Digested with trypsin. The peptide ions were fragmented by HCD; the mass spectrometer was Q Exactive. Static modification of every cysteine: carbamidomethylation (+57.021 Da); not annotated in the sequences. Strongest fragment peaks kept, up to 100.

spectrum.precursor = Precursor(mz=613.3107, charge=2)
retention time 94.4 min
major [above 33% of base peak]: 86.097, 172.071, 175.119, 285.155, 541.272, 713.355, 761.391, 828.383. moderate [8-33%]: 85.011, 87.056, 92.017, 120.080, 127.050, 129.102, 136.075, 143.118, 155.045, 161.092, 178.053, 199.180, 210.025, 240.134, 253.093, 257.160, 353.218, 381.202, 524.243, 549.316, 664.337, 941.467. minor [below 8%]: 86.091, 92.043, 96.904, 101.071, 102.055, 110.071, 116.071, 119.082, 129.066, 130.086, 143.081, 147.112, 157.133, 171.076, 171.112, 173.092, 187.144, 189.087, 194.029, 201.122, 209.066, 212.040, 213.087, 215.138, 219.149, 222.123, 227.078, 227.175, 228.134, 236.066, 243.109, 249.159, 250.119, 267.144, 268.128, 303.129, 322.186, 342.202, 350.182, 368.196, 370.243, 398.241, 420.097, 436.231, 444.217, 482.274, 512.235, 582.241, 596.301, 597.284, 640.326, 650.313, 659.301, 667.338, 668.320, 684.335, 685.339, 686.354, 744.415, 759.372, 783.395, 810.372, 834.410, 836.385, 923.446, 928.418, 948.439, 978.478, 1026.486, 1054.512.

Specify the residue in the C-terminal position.
Arginine [R].

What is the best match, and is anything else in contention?
GNLLDTAPGPDR
Confidence: almost certain

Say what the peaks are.
541.272 y5, 86.097 Imm-L/I, 172.071 b2, 828.383 y8, 285.155 b3, 713.355 y7, 175.119 y1, 941.467 y9, 257.160 a3, 155.045 b2-NH3, 87.056 Imm-N, 524.243 y5-NH3, 199.180 internal LL-CO, 810.372 y8-H2O, 398.241 b4, 268.128 b3-NH3, 444.217 y4, 370.243 a4, 667.338 b7-H2O, 228.134 internal NL, 213.087 internal PD, 342.202 internal LLD, 227.175 internal LL, 173.092 internal TA, 596.301 b6-H2O, 597.284 b6-NH3, 267.144 b3-H2O, 668.320 b7-NH3

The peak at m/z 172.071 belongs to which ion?
Ion: b2. m/z: 172.071. Corresponds to the first 2 residues (GN), charge 1+.

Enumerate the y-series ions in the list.
y1, y4, y5, y7, y8 and y9.

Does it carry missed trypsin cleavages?
It has none.